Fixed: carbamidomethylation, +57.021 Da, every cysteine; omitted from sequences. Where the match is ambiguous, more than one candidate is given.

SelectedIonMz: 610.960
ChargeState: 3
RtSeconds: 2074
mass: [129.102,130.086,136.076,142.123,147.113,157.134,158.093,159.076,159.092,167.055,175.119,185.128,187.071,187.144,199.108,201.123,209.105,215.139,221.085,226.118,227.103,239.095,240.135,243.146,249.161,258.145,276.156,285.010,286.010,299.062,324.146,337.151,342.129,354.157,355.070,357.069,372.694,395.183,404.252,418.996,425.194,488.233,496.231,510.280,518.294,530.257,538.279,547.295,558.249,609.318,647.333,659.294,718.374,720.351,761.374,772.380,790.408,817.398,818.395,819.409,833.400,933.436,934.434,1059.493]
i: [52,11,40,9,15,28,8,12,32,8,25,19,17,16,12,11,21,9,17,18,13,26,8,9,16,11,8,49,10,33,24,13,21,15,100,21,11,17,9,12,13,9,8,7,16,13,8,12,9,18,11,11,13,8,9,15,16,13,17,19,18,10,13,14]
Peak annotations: y1-H2O (129.102), y1-NH3 (130.086), immonium Y (136.076), y1 (147.113), immonium W (159.092), a2 (187.144), b2 (215.139), y2-H2O (258.145), y2 (276.156), internal PED (342.129), internal WHA (395.183), y3 (404.252), internal TWH (425.194), internal TWHA (496.231), a4 (510.280), y4 (518.294), y9++ (530.257), b4 (538.279), internal WHAY (558.249), b5 (609.318), y5 (647.333), y6 (718.374), b6 (772.380), y7 (833.400), y9 (1059.493)
Possible identities:
1) LTWHAYPEDAENKEK, probability 99%
Explained intensity: 37%
Backbone bonds with an ion: 11 of 14
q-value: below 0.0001
From protein: Chromobox protein homolog 5 (CBX5, P45973)
Residues: 172-186
Species: Homo sapiens
Precursor neutral mass: 1829.858 Da

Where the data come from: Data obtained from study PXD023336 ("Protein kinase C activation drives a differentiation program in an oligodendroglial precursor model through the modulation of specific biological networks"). Origin (species): Homo sapiens. Recorded for this sample: strain: MO3.13 oligodendroglial cell line; material: cells; treatment: untreated control; medium: DMEM high glucose with 10% FBS. Protein digestion was performed with trypsin. Note that the data were acquired on Q Exactive with HCD fragmentation.